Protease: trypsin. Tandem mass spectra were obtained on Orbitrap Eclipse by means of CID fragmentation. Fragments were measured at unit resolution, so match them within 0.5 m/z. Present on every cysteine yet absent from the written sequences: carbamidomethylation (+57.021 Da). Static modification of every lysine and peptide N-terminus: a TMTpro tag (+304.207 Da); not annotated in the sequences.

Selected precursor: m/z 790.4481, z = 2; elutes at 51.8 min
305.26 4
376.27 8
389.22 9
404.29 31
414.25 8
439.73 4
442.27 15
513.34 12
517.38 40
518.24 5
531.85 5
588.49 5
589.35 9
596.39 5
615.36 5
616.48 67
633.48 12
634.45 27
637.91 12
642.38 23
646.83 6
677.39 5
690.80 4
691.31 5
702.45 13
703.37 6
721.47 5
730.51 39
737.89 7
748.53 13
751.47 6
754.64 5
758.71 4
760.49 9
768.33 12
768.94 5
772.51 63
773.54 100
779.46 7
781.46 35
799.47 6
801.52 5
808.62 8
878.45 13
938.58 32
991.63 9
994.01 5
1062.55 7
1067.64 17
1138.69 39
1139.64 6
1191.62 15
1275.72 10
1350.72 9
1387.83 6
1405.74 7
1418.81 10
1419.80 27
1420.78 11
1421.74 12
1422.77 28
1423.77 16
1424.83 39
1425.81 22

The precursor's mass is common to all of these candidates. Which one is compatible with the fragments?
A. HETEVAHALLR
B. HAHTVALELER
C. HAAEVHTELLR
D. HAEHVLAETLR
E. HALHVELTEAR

Answer: D
Number of matched b and y ions: 8 for A, 9 for B, 8 for C, 21 for D and 8 for E.

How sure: 99%
Peak annotations:
- 389.22: y3
- 414.25: a1
- 439.73: b5++
- 442.27: b1
- 513.34: b2
- 531.85: b7++
- 589.35: y5
- 596.39: b8++
- 642.38: b3
- 702.45: y6
- 703.37: y6 isotope
- 751.47: a4
- 779.46: b4
- 781.46: precursor-H2O++
- 801.52: y7
- 878.45: b5
- 938.58: y8
- 991.63: b6
- 1062.55: b7
- 1067.64: y9
- 1138.69: y10
- 1139.64: y10 isotope
- 1191.62: b8
- 1387.83: b10-H2O
- 1405.74: b10